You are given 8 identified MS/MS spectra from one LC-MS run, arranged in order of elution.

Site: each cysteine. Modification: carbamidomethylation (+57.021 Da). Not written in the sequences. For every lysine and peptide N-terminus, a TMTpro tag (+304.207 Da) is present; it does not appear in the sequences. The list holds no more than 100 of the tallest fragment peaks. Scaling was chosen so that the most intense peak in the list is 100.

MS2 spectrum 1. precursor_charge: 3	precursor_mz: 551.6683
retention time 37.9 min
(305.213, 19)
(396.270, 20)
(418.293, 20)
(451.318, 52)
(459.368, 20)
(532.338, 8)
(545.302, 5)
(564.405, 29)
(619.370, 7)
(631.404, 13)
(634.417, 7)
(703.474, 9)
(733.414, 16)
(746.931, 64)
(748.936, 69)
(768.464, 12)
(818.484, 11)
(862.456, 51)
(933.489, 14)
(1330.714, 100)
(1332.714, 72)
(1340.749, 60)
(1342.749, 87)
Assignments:
tag ion 305.213
y4^2 396.270
b1 418.293
y1 451.318
b2 532.338
b7^2 545.302
y2 564.405
b3 619.370
y3-NH3 703.474
b4 733.414
b5 862.456
b6 933.489
Rank 1: LNSNEARLK (prob. 0.99)
Mods: only the fixed ones
Order taken from the database: none

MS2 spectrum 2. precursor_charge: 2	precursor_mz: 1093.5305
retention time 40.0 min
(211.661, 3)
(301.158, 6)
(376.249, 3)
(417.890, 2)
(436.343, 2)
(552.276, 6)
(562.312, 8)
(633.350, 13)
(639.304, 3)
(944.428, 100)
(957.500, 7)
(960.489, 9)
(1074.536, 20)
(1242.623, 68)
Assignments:
b1 376.249
int(PPTQQ) 552.276
b3 562.312
b4 633.350
int(PPTQQS) 639.304
y9 944.428
b7 960.489
b8 1074.536
b10 1242.623
Rank 1: AGEAPTENPAPPTQQSSAE (prob. 0.90)
Mods: only the fixed ones
Order taken from the database: G2-E3, P5-E7, P9-A10, P11-E19

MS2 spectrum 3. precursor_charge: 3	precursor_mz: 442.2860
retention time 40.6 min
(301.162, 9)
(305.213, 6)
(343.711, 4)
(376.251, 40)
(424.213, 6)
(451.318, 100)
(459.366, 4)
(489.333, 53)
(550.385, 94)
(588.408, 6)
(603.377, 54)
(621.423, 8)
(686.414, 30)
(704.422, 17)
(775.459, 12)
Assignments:
tag ion 305.213
b1 376.251
y1 451.318
b2 489.333
y2 550.385
b3 603.377
y3 621.423
b4-H2O 686.414
b4 704.422
b5 775.459
Rank 1: AINTAVK (prob. 0.99)
Mods: only the fixed ones
Order taken from the database: none

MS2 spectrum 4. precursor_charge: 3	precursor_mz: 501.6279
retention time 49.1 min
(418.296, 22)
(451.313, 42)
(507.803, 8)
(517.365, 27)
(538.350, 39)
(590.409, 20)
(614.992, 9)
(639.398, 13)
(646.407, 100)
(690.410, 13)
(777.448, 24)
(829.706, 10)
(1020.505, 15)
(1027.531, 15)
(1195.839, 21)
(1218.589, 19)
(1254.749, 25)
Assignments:
b1 418.296
y1 451.313
b2 517.365
y2 538.350
y3 639.398
b3 646.407
b4 777.448
Rank 1: IVEMSTSK (prob. 0.99)
Mods: only the fixed ones
Order taken from the database: none

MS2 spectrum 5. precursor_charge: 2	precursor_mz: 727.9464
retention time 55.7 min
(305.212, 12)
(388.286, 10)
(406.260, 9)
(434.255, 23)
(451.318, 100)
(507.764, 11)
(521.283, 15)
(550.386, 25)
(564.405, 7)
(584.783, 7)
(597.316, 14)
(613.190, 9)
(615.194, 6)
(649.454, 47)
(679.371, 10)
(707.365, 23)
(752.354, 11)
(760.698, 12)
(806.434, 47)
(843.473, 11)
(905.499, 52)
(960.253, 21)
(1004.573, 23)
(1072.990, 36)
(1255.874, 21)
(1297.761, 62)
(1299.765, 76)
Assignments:
tag ion 305.212
a1 406.260
b1 434.255
y1 451.318
b2 521.283
y2 550.386
y3 649.454
a3 679.371
b3 707.365
b4 806.434
b5 905.499
b6 1004.573
Rank 1: ESWVVVK (prob. 0.99)
Mods: only the fixed ones
Order taken from the database: none

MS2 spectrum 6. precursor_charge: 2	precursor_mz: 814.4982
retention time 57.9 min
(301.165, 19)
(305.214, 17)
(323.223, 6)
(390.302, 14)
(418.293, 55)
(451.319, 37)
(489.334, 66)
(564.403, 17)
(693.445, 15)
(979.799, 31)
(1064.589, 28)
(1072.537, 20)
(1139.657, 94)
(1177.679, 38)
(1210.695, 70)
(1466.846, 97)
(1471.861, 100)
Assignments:
tag ion 305.214
a1 390.302
b1 418.293
y1 451.319
b2 489.334
y2 564.403
y3 693.445
b7 1064.589
y7 1139.657
b8 1177.679
y8 1210.695
Rank 1: IAPYSVEIK (prob. 0.99)
Mods: only the fixed ones
Order taken from the database: P3-V6

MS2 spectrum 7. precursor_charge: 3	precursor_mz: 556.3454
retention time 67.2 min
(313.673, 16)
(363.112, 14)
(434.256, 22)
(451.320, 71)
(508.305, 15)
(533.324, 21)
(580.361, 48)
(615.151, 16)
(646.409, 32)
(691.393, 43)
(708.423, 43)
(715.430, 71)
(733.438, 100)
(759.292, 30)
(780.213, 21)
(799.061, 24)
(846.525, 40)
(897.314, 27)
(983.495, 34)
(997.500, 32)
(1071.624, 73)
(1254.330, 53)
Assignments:
b1 434.256
y1 451.320
b2 533.324
y2 580.361
b3 646.409
y3-NH3 691.393
y3 708.423
b4-H2O 715.430
b4 733.438
b5 846.525
Rank 1: EVLSLLQEK (prob. 0.99)
Mods: only the fixed ones
Order taken from the database: none

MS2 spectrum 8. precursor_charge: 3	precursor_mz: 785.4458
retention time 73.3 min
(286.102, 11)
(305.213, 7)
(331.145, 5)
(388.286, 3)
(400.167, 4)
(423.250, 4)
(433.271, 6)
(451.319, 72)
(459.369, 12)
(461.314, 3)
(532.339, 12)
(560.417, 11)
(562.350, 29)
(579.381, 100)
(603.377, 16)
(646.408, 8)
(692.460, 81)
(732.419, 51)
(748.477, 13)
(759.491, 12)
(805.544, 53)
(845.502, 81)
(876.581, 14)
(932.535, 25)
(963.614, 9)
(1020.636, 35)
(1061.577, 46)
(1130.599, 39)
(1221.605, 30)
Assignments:
tag ion 305.213
int(CIG) 331.145
b1 433.271
y1 451.319
b2 532.339
y2-NH3 562.350
y2 579.381
b3 603.377
y3 692.460
b4 732.419
y4 805.544
b5 845.502
y5 876.581
b6 932.535
y6 963.614
y7 1020.636
b7 1061.577
b8 1221.605
Rank 1: QVAELSECIGSALIQK (prob. 0.99)
Mods: only the fixed ones
Order taken from the database: none

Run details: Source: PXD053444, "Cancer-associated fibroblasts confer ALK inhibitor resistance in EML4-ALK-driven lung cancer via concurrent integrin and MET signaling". Material from Homo sapiens was analysed. Peptides were generated by digestion with trypsin. MS used: Q Exactive.